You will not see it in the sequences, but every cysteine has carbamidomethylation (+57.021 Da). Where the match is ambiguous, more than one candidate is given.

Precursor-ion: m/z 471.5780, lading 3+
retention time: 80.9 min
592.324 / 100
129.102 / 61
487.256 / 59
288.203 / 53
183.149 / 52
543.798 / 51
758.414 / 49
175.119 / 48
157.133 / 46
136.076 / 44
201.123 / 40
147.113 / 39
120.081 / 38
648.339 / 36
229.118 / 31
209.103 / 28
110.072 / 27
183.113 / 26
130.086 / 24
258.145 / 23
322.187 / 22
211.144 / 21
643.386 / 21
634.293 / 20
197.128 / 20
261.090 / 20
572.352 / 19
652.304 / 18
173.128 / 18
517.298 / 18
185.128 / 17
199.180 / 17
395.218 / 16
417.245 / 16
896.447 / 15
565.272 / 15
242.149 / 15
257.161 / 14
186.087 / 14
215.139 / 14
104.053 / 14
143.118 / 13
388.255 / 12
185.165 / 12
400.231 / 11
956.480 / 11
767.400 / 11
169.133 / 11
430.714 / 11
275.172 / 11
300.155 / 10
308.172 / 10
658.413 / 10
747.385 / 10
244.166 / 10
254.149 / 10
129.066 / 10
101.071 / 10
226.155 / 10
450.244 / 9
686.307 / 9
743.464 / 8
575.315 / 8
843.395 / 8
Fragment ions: 101.071 (Imm-Q), 104.053 (Imm-M), 110.072 (Imm-H), 129.102 (y1-H2O), 130.086 (y1-NH3), 147.113 (y1), 209.103 (b2), 257.161 (y2-H2O), 258.145 (y2-NH3), 275.172 (y2), 322.187 (b3), 388.255 (y3), 450.244 (b4), 487.256 (internal-LMEI), 517.298 (y4), 565.272 (b5), 634.293 (b6-H2O), 648.339 (y5), 652.304 (b6), 747.385 (b7-H2O)
Sequences that fit:
* AHLQDSLMEIQK (confidence 99%)
Molecular formula: C60H101N17O20S; Precursor error: -0.6 ppm; Intensity explained: 32%; Backbone bonds with an ion: 10 of 11; Measured neutral mass: 1411.712 Da; Residues the ladder does not order: A1-H2

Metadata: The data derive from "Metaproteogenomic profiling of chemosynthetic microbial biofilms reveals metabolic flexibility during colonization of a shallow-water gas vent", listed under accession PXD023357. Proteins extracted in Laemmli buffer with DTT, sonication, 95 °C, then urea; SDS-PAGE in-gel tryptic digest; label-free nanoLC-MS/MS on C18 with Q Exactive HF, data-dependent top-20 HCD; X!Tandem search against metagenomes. Conditions of this sample: organism: microbial mat metagenome (Epsilon- and Gammaproteobacteria); material: filamentous microbial biofilm; setting: shallow-water marine gas vent, about 3 m depth; extract: total protein, Laemmli buffer and urea, in-gel trypsin digest; method: label-free nanoLC-MS/MS, C18, Q Exactive HF, data-dependent acquisition. The enzyme used for digestion was trypsin.